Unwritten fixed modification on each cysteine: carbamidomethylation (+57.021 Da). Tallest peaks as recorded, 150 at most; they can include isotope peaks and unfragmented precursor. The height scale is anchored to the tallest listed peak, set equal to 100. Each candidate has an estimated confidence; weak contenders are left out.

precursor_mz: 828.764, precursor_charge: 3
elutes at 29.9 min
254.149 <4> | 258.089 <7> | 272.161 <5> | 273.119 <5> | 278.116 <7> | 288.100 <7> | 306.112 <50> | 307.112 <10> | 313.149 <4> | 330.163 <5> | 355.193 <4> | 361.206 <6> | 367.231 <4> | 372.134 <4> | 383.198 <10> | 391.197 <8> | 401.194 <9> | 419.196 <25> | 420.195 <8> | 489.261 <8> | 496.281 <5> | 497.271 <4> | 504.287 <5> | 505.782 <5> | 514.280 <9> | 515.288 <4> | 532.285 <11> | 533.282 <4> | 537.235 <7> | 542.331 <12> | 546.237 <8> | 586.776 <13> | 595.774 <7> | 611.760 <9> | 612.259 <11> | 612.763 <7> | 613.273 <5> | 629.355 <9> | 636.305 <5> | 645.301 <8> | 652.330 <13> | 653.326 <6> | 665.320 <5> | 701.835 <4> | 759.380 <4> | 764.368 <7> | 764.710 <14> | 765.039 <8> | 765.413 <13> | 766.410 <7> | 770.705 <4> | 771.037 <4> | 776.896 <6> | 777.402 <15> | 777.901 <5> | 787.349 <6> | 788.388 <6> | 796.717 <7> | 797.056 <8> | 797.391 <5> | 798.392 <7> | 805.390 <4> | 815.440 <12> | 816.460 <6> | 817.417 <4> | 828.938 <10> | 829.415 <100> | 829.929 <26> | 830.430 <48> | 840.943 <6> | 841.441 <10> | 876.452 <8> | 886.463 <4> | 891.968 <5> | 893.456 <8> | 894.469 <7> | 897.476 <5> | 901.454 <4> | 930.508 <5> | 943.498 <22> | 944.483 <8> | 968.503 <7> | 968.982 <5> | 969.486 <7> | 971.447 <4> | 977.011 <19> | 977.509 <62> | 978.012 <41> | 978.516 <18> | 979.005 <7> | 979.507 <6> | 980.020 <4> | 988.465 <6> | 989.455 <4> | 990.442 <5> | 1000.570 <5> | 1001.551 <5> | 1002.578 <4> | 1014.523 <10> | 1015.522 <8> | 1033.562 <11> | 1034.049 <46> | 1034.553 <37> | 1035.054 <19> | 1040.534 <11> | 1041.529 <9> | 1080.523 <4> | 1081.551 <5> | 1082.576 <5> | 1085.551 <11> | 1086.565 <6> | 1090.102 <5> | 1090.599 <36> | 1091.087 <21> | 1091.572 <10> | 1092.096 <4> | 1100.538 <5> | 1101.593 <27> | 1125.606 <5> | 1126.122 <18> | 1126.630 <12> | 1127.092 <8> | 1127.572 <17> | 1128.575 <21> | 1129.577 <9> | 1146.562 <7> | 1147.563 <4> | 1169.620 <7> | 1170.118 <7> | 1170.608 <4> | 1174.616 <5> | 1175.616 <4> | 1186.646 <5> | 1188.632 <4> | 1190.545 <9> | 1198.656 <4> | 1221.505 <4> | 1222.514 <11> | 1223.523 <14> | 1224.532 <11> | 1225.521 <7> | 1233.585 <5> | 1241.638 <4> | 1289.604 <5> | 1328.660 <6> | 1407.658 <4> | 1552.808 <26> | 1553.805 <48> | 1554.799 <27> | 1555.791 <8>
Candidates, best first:
* M[+15.9949]SALLGNTKPGASLSFQLYQDVK - 0.99
Elemental formula: C110H178N28O35S | Theoretical neutral mass: 2483.2730 Da | Share of listed intensity explained: 27% | Backbone bonds with an ion: 13 of 22 | Taxon: Myxococcus xanthus | Order taken from the database: M1-S2, G6-T8, P10-L14, D21-K23
Labelled peaks: internal SAL-H2O = 254.149, internal SAL = 272.161, internal GNT = 273.119, a3 = 278.116, b3-H2O = 288.100, b3 = 306.112, b3 isotope = 307.112, internal PGAS = 313.149, y3 = 361.206, b4 = 419.196, y4 = 489.261, a5 = 504.287, b5 = 532.285, y5 = 652.330, y6 = 765.413, y6 isotope = 766.410, y14²⁺ = 776.896, b8-NH3 = 787.349, y15²⁺ = 840.943, y15²⁺ isotope = 841.441, y7-NH3 = 876.452, y7 = 893.456, y18-NH3²⁺ = 968.503, y18²⁺ = 977.011, y19²⁺ = 1033.562, y8 = 1040.534, y8 isotope = 1041.529, y20²⁺ = 1090.102, y21²⁺ = 1125.606, y9 = 1127.572, y9 isotope = 1128.575, y9 2nd isotope = 1129.577, y14 = 1552.808, y14 isotope = 1553.805, y14 2nd isotope = 1554.799, y14 3rd isotope = 1555.791

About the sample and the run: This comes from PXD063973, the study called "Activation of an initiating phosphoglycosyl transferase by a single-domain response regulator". Sample species: Myxococcus xanthus DK 1622. Sample details: strain: DK1622 background; material: cells. Enzyme: trypsin. Instrument and fragmentation method: Orbitrap Exploris 480, HCD.